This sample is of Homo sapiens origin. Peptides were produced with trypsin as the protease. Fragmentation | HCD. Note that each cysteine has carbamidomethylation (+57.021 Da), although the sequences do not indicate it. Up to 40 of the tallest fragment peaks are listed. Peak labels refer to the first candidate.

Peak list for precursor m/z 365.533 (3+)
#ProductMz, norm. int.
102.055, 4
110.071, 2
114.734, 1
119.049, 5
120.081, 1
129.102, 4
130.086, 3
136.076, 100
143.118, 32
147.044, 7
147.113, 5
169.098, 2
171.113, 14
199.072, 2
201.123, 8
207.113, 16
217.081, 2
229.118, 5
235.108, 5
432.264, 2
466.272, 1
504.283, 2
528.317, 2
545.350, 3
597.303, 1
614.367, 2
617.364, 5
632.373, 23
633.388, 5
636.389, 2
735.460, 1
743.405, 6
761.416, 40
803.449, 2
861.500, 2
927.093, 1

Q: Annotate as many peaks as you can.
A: 147.113 -> y1; 632.373 -> y5; 761.416 -> y6; 235.108 -> b2; 129.102 -> y1-H2O; 130.086 -> y1-NH3; 528.317 -> y4-NH3; 614.367 -> y5-H2O; 743.405 -> y6-H2O; 207.113 -> a2; 143.118 -> int. AV-CO; 171.113 -> int. AV; 199.072 -> int. ES-H2O; 201.123 -> int. SI; 217.081 -> int. ES; 229.118 -> int. VE; 102.055 -> imm. E; 136.076 -> imm. Y

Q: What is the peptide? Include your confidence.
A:
  YAVESIREK, 0.99

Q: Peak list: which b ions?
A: b2.

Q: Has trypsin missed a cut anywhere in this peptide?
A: 1 missed: after R7.